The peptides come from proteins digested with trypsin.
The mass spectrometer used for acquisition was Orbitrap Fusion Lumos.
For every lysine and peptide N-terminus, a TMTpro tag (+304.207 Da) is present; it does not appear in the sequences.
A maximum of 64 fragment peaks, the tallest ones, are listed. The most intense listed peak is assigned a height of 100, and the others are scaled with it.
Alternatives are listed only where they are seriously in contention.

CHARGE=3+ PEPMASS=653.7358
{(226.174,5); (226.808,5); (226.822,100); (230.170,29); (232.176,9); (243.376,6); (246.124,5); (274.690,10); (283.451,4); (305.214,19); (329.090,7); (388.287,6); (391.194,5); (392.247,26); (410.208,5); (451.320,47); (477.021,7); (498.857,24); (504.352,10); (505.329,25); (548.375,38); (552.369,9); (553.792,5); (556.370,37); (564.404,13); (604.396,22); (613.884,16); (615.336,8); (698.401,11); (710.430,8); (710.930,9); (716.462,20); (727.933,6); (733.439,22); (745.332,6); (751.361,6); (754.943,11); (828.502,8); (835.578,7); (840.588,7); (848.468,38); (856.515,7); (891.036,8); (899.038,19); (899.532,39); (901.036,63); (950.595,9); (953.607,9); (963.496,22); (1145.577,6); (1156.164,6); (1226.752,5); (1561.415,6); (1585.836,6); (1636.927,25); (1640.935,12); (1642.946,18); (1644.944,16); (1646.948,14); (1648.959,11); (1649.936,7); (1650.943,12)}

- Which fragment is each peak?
  305.214 whole tag, 392.247 b1, 451.320 y1, 498.857 y3(2+), 505.329 b2, 556.370 y4(2+), 564.404 y2, 604.396 b3, 613.884 y5(2+), 698.401 b7(2+), 727.933 y7(2+), 733.439 b4, 754.943 b8(2+), 848.468 b5, 963.496 b6, 1226.752 y5

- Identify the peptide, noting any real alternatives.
  SLVES(+27.99)DKLK, probability 90%

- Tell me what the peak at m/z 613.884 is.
  The ion at m/z 613.884 is y5(2+), corresponding to the last 5 residues (SDKLK), charge 2+.

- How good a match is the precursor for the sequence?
  Referenced to the computed m/z of 653.7363, the error is -0.7 ppm.

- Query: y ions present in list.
  y1, y2, y3, y4, y5 and y7.